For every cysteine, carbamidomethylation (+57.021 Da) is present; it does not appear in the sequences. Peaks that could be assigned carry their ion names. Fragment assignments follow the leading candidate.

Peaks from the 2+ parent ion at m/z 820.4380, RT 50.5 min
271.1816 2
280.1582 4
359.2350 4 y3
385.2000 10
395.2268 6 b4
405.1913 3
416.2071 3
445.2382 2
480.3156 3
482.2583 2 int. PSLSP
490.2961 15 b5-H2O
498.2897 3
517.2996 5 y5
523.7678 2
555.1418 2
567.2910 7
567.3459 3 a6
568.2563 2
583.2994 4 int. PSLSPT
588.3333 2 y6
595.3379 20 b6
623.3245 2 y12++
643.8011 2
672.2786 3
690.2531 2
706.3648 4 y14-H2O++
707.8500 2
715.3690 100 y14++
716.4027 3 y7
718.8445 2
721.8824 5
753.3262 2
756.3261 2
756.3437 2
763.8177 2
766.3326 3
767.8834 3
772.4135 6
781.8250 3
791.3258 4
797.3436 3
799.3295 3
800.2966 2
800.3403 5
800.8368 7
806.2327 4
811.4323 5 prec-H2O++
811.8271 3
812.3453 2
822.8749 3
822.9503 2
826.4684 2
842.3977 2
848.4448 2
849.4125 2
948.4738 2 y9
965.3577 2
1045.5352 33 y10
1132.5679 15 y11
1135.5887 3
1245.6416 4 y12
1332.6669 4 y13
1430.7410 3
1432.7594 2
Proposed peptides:
* PLPSLSPTMQAGTIAR (prob. 90%)
Modified residues: none
Calculated monoisotopic mass: 1638.8763 Da
Cleavages seen: 10 of 15
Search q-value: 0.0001
Measured neutral mass: 1638.861 Da
Order not shown by the fragments: P1-L2, T8-M9, G12-T13, I14-R16

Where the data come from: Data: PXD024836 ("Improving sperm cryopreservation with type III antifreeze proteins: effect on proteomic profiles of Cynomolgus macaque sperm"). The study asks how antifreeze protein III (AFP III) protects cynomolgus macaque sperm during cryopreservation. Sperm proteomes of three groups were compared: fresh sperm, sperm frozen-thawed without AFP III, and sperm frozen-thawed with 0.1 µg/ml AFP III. Recorded for this sample: organism: Macaca fascicularis; material: sperm. The enzyme used for digestion was trypsin. Source instrument: timsTOF Pro.